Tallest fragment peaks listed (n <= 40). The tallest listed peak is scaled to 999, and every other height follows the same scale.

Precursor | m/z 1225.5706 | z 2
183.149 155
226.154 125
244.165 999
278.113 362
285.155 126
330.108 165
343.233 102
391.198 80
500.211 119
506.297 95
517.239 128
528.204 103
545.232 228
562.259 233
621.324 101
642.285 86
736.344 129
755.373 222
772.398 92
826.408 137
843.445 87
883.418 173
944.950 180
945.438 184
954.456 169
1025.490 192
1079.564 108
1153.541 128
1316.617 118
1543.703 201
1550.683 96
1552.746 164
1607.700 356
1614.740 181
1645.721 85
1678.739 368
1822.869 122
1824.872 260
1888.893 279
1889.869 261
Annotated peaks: y2 at 244.17, y3 at 343.23, y4 at 506.30, y5 at 621.32, y6 at 736.34, y7 at 883.42, y8 at 954.46, y9 at 1025.49, y10 at 1153.54, y11 at 1316.62, y13 at 1550.68, y14 at 1607.70, y15 at 1678.74, y17 at 1888.89, y17++ at 944.95, b2 at 278.11, b3 at 391.20, b5 at 562.26, b7 at 772.40, y2-H2O at 226.15, y14-CH4SO at 1543.70, y15-CH4SO at 1614.74, y17-CH4SO at 1824.87, b5-NH3 at 545.23, b6-NH3 at 642.29, b7-NH3 at 755.37, b8-NH3 at 826.41, int. NLG at 285.16
Peptide: YNLGNPIAGSM[+15.9949]YQAAFDDYVPK
Assignment confidence: confident
Cleavages seen: 16 of 21
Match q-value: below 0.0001
Protein match: Uncharacterized protein (100117585, A0A7M7G3Y8)
Protein positions: 181-202
Neutral mass: 2449.127 Da
Stretches of unproven order: Y1-N2, G4-N5, P6-I7, S10-M11, P21-K22

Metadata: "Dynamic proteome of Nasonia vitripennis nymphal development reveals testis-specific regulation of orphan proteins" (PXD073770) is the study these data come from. The analysed material came from Nasonia vitripennis. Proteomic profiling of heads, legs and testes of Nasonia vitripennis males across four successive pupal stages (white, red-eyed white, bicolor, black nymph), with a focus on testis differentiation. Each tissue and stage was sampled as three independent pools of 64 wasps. Protein cleavage by trypsin. Instrument: Q Exactive HF.